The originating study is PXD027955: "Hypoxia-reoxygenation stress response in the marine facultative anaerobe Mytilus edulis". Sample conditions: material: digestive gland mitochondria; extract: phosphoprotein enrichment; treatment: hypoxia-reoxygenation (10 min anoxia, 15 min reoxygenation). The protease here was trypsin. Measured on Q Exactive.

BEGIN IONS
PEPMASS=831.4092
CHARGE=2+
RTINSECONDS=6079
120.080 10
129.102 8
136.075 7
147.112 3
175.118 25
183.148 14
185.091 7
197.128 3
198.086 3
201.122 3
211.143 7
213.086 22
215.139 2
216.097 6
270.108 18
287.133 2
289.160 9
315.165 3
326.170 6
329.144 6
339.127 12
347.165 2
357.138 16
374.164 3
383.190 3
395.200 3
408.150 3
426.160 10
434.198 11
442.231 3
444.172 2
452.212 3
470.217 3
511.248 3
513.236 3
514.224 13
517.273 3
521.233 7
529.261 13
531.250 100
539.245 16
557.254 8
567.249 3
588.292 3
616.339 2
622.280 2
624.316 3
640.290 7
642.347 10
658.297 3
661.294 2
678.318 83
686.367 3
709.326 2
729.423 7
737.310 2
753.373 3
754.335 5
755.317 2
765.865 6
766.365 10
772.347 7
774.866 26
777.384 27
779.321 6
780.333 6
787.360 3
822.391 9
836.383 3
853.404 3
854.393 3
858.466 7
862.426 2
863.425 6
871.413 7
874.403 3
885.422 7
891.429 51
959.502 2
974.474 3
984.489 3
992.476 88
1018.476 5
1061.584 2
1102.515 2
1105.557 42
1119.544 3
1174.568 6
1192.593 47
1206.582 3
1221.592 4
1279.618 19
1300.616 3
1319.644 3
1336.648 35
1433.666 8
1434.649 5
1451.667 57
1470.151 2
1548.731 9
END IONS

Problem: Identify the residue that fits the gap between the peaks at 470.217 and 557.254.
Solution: The peaks are 87.037 apart, matching serine (S) with residue mass 87.032.

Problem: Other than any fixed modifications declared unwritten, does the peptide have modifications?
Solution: Modifications to report: none.

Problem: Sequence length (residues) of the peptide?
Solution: Residue count: 16.

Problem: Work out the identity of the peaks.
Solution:
175.12	y1 +R
347.17	y3 +GD
434.20	y4 +S
531.25	y5 +P
678.32	y6 +F
777.38	y7 +V
891.43	y8 +N
992.48	y9 +T
1105.56	y10 +L
1192.59	y11 +S
1279.62	y12 +S
1336.65	y13 +G
1451.67	y14 +D
1548.73	y15 +P
774.87	y15++
211.14	b2 +LP
326.17	b3 +D
383.19	b4 +G
470.22	b5 +S
557.25	b6 +S
885.42	b9 +LTN
984.49	b10 +V
513.24	y5-H2O
514.22	y5-NH3
661.29	y6-NH3
874.40	y8-NH3
974.47	y9-H2O
1174.57	y11-H2O
588.29	y11-NH3++
1433.67	y14-H2O
1434.65	y14-NH3
765.87	y15-H2O++
452.21	b5-H2O
539.25	b6-H2O
753.37	b8-H2O
183.15	a2
442.23	a5
529.26	a6
822.39	precursor-H2O++
185.09	internal PS
197.13	internal LT-H2O
198.09	internal TN-H2O
201.12	internal SL
213.09	internal PD
215.14	internal LT
216.10	internal TN
270.11	internal PDG
315.17	internal TNV
357.14	internal PDGS
444.17	internal PDGSS
120.08	Imm-F
766.37	y15-H2O++ isotope

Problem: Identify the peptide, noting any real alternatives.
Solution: LPDGSSLTNVFPSGDR (99%)

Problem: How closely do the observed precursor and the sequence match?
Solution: theoretical_mz=831.4101; error=-1.1 ppm.